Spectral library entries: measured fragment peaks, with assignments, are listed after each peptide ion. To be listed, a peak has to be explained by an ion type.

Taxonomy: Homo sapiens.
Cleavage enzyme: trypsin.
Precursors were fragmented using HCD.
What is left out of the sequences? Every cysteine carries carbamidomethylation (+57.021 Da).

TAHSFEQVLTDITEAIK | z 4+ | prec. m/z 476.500
110.071 41 H immonium
120.081 23 F immonium
129.102 37 y1-H2O+
130.086 46 y1-NH3+
145.097 11 a2+
147.113 74 y1+
201.086 16 internal EA
203.102 14 internal TE-CO
209.103 34 internal AH
213.159 14 internal VL
225.097 16 internal HS
231.097 39 internal TE
240.098 17 internal EQ-H2O
242.186 8 y2-H2O+
258.109 11 internal EQ
260.196 33 y2+
292.139 18 b3-H2O+
296.132 8 internal AHS
302.134 63 internal TEA
310.151 24 b3+
328.144 8 b6-H2O++
331.233 69 y3+
379.172 11 b4-H2O+
392.174 11 b7-H2O++
397.185 13 b4+
442.266 33 y4-H2O+
460.276 56 y4+
493.281 15 y9-H2O++
526.235 18 b5-H2O+
544.247 10 b5+
561.324 100 y5+
606.288 23 b11-H2O++
655.281 15 b6-H2O+
673.294 23 b6+
674.407 20 y6+
783.342 13 b7-H2O+
801.351 33 b7+
882.415 14 b8-H2O+
985.550 23 y9-H2O+
Certainty: 0.99

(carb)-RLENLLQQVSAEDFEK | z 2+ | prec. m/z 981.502
101.071 19 Q immonium
102.055 15 E immonium
120.081 100 F immonium
129.102 75 y1-H2O+
130.086 53 y1-NH3+
131.081 10 internal SA-CO
147.113 86 y1+
159.077 11 internal SA
200.114 19 b1+
200.139 7 internal NL-CO
201.087 8 internal AE
227.066 8 internal ED-H2O
228.135 6 internal NL
235.108 22 internal DF-CO
242.150 11 internal LQ
245.077 17 internal ED
249.124 14 internal FE-CO
257.124 15 internal QQ
258.145 63 y2-H2O+
263.102 10 internal DF
276.156 38 y2+
277.118 16 internal FE
316.114 18 internal AED
357.177 6 internal LEN
392.147 7 internal EDF
403.145 22 internal SAED
423.224 58 y3+
425.215 9 b3-NH3+
442.241 15 b3+
538.251 32 y4+
556.284 12 b4+
641.374 17 a5+
652.341 20 b5-NH3+
667.293 14 y5+
669.368 38 b5+
738.332 14 y6+
754.458 10 a6+
765.425 15 b6-NH3+
782.452 51 b6+
825.364 30 y7+
882.512 6 a7+
893.485 14 b7-NH3+
910.512 36 b7+
924.437 10 y8+
1010.576 19 a8+
1021.543 15 b8-NH3+
1038.569 27 b8+
1109.644 22 a9+
1120.607 7 b9-NH3+
1137.638 14 b9+
1522.745 12 b13-NH3+
1523.752 14 b13-NH3+ 13C
1539.779 10 b13+
Certainty: 0.99

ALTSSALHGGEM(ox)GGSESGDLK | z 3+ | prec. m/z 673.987
110.072 3 H immonium
129.103 6 y1-H2O+
130.087 3 y1-NH3+
147.114 12 y1+
157.135 100 a2+
161.093 3 internal TS-CO
171.078 3 internal TS-H2O
185.130 47 b2+
189.088 4 internal TS
215.141 3 internal LT
260.199 41 y2+
268.167 5 b3-H2O+
286.177 5 b3+
355.199 3 b4-H2O+
432.244 5 y4+
519.279 11 y5+
667.983 16 precursor-H2O+++
679.792 3 y14-H2O++
688.800 19 y14++
735.352 4 y7+
745.342 6 y15++
780.858 14 y16++
792.380 18 y8+
824.381 28 y17++
835.886 13 y18-CH4SO++
849.405 19 y9+
867.895 36 y18++
909.410 11 y19-H2O++
918.414 95 y19++
1175.520 11 y13-CH4SO+
1239.530 15 y13+
Certainty: 0.99

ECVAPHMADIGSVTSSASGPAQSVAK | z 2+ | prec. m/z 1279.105
147.113 10 y1+
207.124 14 internal PH-CO
218.150 23 y2+
235.119 43 internal PH
272.071 11 b2-H2O+
290.081 30 b2+
297.156 23 internal PAQ
317.219 15 y3+
371.139 28 b3-H2O+
389.149 29 b3+
404.251 42 y4+
437.196 10 internal APHM
460.187 15 b4+
532.310 21 y5+
552.224 35 internal PHMAD
665.309 17 internal PHMADI
666.305 18 a6+
676.286 16 b6-H2O+
694.298 40 b6+
700.400 32 y7+
757.421 38 y8+
797.344 16 a7+
807.328 8 b7-H2O+
825.338 43 b7+
844.454 43 y9+
896.376 29 b8+
915.491 23 y10+
993.387 12 b9-H2O+
1000.990 12 y21++
1002.522 21 y11+
1011.402 46 b9+
1049.517 100 y22++
1085.038 16 y23++
1089.556 24 y12+
1096.497 8 a10+
1106.478 9 b10-H2O+
1124.488 41 b10+
1181.509 15 b11+
1190.604 47 y13+
1250.528 8 b12-H2O+
1268.538 10 b12+
1270.103 52 precursor-H2O++
1289.672 12 y14+
1349.600 16 b13-H2O+
1367.609 18 b13+
1376.707 17 y15+
1433.726 58 y16+
1546.811 30 y17+
1661.839 18 y18+
1713.759 10 b17+
1732.875 29 y19+
1800.791 12 b18+
1857.813 11 b19+
1863.924 18 y20+
2098.033 14 y22+
2099.029 20 y22+ 13C
Certainty: 0.99